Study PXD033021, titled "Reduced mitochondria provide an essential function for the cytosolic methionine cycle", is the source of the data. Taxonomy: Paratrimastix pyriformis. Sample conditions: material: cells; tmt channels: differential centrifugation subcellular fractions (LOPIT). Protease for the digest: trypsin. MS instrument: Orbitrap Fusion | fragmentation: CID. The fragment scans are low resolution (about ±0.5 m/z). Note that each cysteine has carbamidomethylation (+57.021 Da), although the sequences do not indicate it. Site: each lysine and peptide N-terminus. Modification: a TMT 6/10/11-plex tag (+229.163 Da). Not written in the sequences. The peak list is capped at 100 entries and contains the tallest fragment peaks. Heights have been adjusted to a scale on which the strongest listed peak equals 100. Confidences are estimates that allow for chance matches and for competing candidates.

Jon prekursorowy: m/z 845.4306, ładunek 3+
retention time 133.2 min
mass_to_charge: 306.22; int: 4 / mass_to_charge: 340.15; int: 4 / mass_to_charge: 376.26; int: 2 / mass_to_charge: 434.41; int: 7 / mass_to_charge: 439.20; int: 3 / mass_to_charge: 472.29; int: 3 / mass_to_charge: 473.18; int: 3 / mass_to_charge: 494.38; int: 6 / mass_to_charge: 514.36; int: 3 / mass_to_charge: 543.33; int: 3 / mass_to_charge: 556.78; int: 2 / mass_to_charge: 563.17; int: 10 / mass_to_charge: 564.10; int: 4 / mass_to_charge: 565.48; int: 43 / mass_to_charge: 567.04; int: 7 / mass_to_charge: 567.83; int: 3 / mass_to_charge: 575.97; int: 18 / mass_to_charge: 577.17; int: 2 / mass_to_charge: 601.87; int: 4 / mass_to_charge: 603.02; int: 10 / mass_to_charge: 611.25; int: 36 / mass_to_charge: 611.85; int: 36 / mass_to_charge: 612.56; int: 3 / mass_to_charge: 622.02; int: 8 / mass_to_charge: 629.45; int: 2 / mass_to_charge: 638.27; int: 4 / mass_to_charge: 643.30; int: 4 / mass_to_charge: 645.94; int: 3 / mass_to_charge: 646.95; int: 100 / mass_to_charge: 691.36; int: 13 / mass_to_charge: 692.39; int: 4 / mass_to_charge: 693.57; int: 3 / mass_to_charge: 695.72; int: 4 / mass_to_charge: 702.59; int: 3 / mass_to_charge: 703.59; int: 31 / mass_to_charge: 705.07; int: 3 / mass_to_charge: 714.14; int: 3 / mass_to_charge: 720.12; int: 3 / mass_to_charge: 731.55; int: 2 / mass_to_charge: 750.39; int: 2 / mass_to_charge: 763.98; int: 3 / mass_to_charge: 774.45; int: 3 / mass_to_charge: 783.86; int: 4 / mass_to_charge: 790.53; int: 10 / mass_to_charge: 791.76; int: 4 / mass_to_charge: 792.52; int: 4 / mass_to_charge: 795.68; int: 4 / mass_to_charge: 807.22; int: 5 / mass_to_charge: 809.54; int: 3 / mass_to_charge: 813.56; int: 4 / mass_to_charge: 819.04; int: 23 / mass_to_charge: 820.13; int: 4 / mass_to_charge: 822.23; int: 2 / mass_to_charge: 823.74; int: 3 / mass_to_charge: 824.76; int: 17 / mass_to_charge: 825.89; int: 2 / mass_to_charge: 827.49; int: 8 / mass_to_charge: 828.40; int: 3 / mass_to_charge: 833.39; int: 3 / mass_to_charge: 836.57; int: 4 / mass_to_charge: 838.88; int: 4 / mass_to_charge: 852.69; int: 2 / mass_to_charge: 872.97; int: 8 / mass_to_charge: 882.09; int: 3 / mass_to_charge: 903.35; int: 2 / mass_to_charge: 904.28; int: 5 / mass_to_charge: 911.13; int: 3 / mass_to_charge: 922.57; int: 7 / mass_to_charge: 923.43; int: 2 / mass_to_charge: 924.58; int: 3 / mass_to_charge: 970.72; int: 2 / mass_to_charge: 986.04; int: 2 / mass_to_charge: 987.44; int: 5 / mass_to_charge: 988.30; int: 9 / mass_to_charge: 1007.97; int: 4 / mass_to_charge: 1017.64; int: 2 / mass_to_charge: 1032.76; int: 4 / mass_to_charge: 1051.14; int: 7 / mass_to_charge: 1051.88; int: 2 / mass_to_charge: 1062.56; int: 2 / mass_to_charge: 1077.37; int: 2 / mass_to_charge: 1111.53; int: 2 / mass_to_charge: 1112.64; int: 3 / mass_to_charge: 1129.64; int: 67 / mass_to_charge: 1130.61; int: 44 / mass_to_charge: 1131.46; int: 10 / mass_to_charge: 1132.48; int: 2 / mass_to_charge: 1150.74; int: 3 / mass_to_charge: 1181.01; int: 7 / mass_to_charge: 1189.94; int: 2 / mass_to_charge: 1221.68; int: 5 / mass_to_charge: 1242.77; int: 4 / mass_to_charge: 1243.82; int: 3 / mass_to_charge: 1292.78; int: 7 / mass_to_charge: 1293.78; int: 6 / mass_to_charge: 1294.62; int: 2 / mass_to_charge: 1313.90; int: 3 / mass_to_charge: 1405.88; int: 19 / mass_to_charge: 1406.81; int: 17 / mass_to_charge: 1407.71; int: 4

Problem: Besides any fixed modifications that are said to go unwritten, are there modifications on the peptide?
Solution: No, nothing to report.

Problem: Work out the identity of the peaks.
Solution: 306.22 is y2 +MR, 434.41 is y3 +Q, 563.17 is y4 +E, 691.36 is y5 +Q, 790.53 is y6 +V, 1129.64 is y9 +PEI, 565.48 is y9++, 1242.77 is y10 +L, 1313.90 is y11 +A, 472.29 is b2 +LE, 543.33 is b3 +A, 1150.74 is b8, 575.97 is b8++, 1221.68 is b9 +A, 1292.78 is b10 +A, 646.95 is b10++, 1405.88 is b11 +L, 703.59 is b11++, 872.97 is b14++ +PEI, 564.10 is y4 13C, 692.39 is y5 13C, 1130.61 is y9 13C, 1243.82 is y10 13C, 1293.78 is b10 13C, 1406.81 is b11 13C

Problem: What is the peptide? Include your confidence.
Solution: LEASNNEYAALPEIVQEQMR
Assignment confidence: very strong

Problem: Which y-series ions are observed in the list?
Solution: y2, y3, y4, y5, y6, y9, y10 and y11.

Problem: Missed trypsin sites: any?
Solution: Count: 0.